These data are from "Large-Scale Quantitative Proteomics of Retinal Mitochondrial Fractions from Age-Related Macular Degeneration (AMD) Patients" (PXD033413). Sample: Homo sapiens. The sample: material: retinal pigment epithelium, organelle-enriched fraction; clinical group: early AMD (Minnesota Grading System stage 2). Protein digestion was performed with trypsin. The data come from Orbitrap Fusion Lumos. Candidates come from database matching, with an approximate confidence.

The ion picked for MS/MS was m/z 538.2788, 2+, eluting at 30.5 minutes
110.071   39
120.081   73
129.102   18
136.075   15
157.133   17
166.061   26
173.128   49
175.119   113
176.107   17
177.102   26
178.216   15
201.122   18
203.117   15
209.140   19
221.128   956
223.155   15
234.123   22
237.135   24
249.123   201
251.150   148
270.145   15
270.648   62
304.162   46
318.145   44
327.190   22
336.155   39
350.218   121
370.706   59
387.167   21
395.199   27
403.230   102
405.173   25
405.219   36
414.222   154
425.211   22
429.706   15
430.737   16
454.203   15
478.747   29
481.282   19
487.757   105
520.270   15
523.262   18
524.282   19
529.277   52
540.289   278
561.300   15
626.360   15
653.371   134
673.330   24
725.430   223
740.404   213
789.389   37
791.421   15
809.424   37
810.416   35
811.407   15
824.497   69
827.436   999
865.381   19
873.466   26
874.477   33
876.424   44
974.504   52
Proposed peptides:
1. TFSSLHVER [almost certain]
Mods: none
Formula: C47H74N14O15
Error: -2.6 ppm
Explained intensity: 84%
Source protein: Dolichyl-phosphate beta-glucosyltransferase (ALG5, Q9Y673)
Taxon: Homo sapiens
Observed mass: 1074.543 Da
Assigned peaks:
110.071   39 "imm H"
120.081   73 "imm F"
129.102   18 "unassigned"
136.075   15 "unassigned"
157.133   17 "unassigned"
166.061   26 "unassigned"
173.128   49 "int(SL-CO)"
175.119   113 "y1"
176.107   17 "unassigned"
177.102   26 "unassigned"
178.216   15 "unassigned"
201.122   18 "int(SL)"
203.117   15 "unassigned"
209.140   19 "int(HV-CO)"
221.128   956 "a2"
223.155   15 "int(LH-CO)"
234.123   22 "unassigned"
237.135   24 "int(HV)"
249.123   201 "b2"
251.150   148 "int(LH)"
270.145   15 "unassigned"
270.648   62 "y4++"
304.162   46 "y2"
318.145   44 "b3-H2O"
327.190   22 "y5++"
336.155   39 "b3"
350.218   121 "int(LHV)"
370.706   59 "y6++"
387.167   21 "unassigned"
395.199   27 "unassigned"
403.230   102 "y3"
405.173   25 "b4-H2O"
405.219   36 "y7-H2O++"
414.222   154 "y7++"
425.211   22 "int(SSLH)"
429.706   15 "unassigned"
430.737   16 "unassigned"
454.203   15 "unassigned"
478.747   29 "y8-H2O++"
481.282   19 "unassigned"
487.757   105 "y8++"
520.270   15 "unassigned"
523.262   18 "y4-NH3"
524.282   19 "unassigned"
529.277   52 "parent-H2O++"
540.289   278 "y4"
561.300   15 "unassigned"
626.360   15 "unassigned"
653.371   134 "y5"
673.330   24 "b6"
725.430   223 "unassigned"
740.404   213 "y6"
789.389   37 "unassigned"
791.421   15 "unassigned"
809.424   37 "y7-H2O"
810.416   35 "y7-NH3"
811.407   15 "unassigned"
824.497   69 "unassigned"
827.436   999 "y7"
865.381   19 "unassigned"
873.466   26 "unassigned"
874.477   33 "unassigned"
876.424   44 "unassigned"
974.504   52 "y8"